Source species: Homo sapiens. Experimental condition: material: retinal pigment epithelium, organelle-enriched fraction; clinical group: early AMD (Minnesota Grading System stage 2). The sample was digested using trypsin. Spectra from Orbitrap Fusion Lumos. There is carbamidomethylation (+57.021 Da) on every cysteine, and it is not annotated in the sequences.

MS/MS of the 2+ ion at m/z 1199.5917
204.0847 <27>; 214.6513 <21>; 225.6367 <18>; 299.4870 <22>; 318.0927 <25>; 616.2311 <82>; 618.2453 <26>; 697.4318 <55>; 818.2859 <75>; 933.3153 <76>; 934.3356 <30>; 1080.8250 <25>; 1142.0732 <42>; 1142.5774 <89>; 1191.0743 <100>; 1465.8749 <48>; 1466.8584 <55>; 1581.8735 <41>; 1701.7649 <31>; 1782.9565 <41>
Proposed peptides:
1. DRDNDSDDVESNLLLPAGIALR - tentative
Neutral mass: 2397.169 Da
Fragment assignments: 318.0927 (int. DSD) | 616.2311 (b5+) | 697.4318 (y7+) | 818.2859 (b7+) | 933.3153 (b8+) | 1142.0732 (y21++) | 1142.5774 (y21++ 13C) | 1191.0743 (precursor-NH3++) | 1465.8749 (y14+) | 1701.7649 (b15+) | 1782.9565 (y17+)